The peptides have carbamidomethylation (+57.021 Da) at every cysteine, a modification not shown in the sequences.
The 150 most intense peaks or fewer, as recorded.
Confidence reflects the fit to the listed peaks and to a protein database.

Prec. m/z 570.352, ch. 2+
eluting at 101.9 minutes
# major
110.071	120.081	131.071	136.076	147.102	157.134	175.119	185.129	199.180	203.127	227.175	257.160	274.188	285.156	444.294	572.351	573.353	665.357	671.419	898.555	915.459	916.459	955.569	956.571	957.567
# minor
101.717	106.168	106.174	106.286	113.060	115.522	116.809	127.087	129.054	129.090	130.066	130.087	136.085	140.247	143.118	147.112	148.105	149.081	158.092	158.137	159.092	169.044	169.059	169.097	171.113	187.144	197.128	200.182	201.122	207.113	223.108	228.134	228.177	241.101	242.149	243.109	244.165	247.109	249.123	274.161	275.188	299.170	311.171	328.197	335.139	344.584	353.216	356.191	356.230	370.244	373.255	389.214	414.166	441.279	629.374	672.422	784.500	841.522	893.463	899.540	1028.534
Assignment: ALGGGLVQAVVR
Conf.: 99%
Modifications: none
Theoretical neutral mass: 1138.6822 Da
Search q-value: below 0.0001
Order taken from the database: A1-L2
Annotation:
m/z 175.12: y1
m/z 274.19: y2
m/z 373.26: y3
m/z 444.29: y4
m/z 572.35: y5
m/z 671.42: y6
m/z 784.50: y7
m/z 841.52: y8
m/z 898.56: y9
m/z 955.57: y10
m/z 185.13: b2
m/z 242.15: b3
m/z 299.17: b4
m/z 356.19: b5
m/z 158.09: y1-NH3
m/z 257.16: y2-NH3
m/z 356.23: y3-NH3
m/z 157.13: a2
m/z 328.20: a5
m/z 143.12: internal-LG-CO
m/z 171.11: internal-LG
m/z 228.13: internal-VQ
m/z 285.16: internal-LGGG
m/z 158.14: a2+i
m/z 573.35: y5+i
m/z 672.42: y6+i
m/z 956.57: y10+i
m/z 957.57: y10+2i
Further peaks fit a co-eluting peptide: IISYYLDVR [z=2] - b2 227.18, y3 389.21, y5 665.36, y7 915.46, y8 1028.53

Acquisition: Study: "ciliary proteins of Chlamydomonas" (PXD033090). Sample: Chlamydomonas reinhardtii. Sample details: strain: 21gr (CC-1690, mt+); genotype: wild type; material: cilia. The protein sample was treated with trypsin for digestion. Instrument and fragmentation method: Q Exactive HF, HCD.